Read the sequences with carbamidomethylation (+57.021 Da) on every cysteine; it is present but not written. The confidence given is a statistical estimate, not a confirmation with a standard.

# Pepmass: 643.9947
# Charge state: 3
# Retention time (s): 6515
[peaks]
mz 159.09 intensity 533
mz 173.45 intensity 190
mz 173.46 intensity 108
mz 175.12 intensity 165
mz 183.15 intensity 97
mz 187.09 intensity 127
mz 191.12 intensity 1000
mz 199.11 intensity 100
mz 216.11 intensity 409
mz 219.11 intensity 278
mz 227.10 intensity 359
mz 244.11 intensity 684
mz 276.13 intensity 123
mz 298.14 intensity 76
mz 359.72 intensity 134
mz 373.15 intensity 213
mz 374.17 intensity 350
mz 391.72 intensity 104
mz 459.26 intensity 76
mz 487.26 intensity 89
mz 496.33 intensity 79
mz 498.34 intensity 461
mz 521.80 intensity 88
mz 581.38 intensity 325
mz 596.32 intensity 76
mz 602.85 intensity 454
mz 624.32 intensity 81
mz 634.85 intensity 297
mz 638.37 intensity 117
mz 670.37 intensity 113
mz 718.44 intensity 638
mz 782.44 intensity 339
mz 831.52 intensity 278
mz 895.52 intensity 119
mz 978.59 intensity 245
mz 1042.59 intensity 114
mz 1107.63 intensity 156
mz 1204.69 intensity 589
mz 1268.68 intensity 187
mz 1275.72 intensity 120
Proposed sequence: AFGWEAPEFIHM[+15.9949]PLLR (prob. 99%)
Calculated mass: 1928.9607 Da
Intensity explained: 77%
From protein: Glutamate--tRNA ligase (gltX, Q8RDZ8)
Organism: Fusobacterium nucleatum
Observed mass: 1928.962 Da
Residues the ladder does not order: A1-F2, W4-E5, P7-E8, H11-M12, P13-L15
Interpreted peaks:
175.12,y1
498.34,y4
782.44,y6
391.72,y6^2
895.52,y7
1042.59,y8
521.80,y8^2
1268.68,y10
634.85,y10^2
670.37,y11^2
219.11,b2
276.13,b3
581.38,y5-CH4SO
718.44,y6-CH4SO
359.72,y6-CH4SO^2
831.52,y7-CH4SO
978.59,y8-CH4SO
1107.63,y9-CH4SO
1204.69,y10-CH4SO
602.85,y10-CH4SO^2
1275.72,y11-CH4SO
638.37,y11-CH4SO^2
191.12,a2
298.14,int(EAP)
373.15,int(GWE)
374.17,int(PEF)
487.26,int(PEFI)
624.32,int(PEFIH)
159.09,imm(W)

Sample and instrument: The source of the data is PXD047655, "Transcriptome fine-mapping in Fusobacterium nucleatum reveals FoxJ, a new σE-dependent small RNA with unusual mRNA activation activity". The origin of the sample is Fusobacterium nucleatum subsp. nucleatum ATCC 23726. Sample details: strain: ATCC 23726; material: cells; genome: NZ_CP028109.1. The peptides come from proteins digested with trypsin. These are HCD spectra acquired on Orbitrap Fusion.